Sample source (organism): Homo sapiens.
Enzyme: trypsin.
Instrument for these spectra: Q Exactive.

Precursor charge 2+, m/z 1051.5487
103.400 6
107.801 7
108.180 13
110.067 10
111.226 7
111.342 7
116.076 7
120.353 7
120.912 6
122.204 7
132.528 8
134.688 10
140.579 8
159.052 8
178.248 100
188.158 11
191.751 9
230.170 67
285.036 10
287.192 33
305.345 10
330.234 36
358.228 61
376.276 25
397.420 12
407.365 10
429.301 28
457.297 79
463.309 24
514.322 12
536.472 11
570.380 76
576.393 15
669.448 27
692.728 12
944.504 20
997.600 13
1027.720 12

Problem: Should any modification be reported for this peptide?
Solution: The answer is yes: a TMT 6/10/11-plex tag on the N-terminus, carbamidomethylation on C6, oxidation on M8 and a TMT 6/10/11-plex tag on K15.

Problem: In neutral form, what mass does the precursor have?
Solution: In daltons, 2101.083, from (m/z − 1.00728) × 2.

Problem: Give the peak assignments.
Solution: cleaved tag at 230.17 | b1 at 287.19 | a2 at 330.23 | b2 at 358.23 | y1 at 376.28 | a3 at 429.30 | b3 at 457.30 | y2 at 463.31 | b4 at 570.38 | y3 at 576.39 | b5 at 669.45 | b7 at 944.50

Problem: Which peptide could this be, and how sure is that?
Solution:
- [TMT6plex]-GAVLVC[Carbamidomethyl]DM[Oxidation]SSNFLSK[TMT6plex] (prob. 90%)

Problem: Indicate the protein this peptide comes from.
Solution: Phosphoserine aminotransferase (PSAT1, Q9Y617), residues 170 to 184.

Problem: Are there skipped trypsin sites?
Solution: None were missed.

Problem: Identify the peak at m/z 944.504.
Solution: That's b7 at m/z 944.504, in other words the first 7 residues (GAVLVCD), charge 1+.